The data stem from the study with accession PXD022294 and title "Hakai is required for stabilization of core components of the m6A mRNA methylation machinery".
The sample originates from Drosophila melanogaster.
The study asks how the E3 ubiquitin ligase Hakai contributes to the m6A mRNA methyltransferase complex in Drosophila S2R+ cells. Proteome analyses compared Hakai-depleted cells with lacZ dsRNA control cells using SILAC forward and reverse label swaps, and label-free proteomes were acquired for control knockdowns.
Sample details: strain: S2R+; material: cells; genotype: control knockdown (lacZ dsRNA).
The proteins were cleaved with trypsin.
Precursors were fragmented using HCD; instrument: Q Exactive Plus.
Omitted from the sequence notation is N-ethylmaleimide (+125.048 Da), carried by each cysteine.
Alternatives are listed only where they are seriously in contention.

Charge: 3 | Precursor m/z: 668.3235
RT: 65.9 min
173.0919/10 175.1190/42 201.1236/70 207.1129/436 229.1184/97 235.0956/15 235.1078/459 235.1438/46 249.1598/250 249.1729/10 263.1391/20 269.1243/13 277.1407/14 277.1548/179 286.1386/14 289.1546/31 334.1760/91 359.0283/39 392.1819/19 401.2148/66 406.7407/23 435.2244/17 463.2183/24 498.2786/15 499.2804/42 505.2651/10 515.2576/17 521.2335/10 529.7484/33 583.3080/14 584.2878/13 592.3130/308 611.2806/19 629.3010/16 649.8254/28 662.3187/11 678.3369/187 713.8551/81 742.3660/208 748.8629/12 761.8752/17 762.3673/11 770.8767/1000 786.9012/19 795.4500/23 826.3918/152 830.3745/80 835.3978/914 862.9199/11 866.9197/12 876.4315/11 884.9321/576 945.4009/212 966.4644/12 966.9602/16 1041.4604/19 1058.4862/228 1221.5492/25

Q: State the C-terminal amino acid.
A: R, that is, arginine.

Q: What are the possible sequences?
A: AYVEGGAGDGENAPVTPSRR (99%)

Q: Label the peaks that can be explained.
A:
175.1190 y(1)
201.1236 internal-VT
207.1129 a(2)
229.1184 internal-VE
235.1078 b(2)
235.1438 internal-YV-CO
263.1391 internal-YV
286.1386 internal-VEG
334.1760 b(3)
392.1819 internal-YVE
406.7407 y(7)^2+
435.2244 a(4)
463.2183 b(4)
498.2786 y(4)-NH3
499.2804 y(9)^2+
583.3080 y(11)-H2O^2+
592.3130 y(11)^2+
649.8254 y(12)^2+
662.3187 parent-H2O^3+
678.3369 y(13)^2+
713.8551 y(14)^2+
742.3660 y(15)^2+
761.8752 y(16)-H2O^2+
762.3673 y(16)-NH3^2+
770.8767 y(16)^2+
795.4500 y(7)-NH3
826.3918 y(17)-H2O^2+
835.3978 y(17)^2+
884.9321 y(18)^2+
966.4644 y(19)^2+
966.9602 y(19)^2+ M+1

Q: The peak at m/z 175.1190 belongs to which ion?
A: The peak at m/z 175.1190 belongs to y(1), i.e. the last residue (R), charge 1+.

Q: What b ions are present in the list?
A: b2, b3 and b4.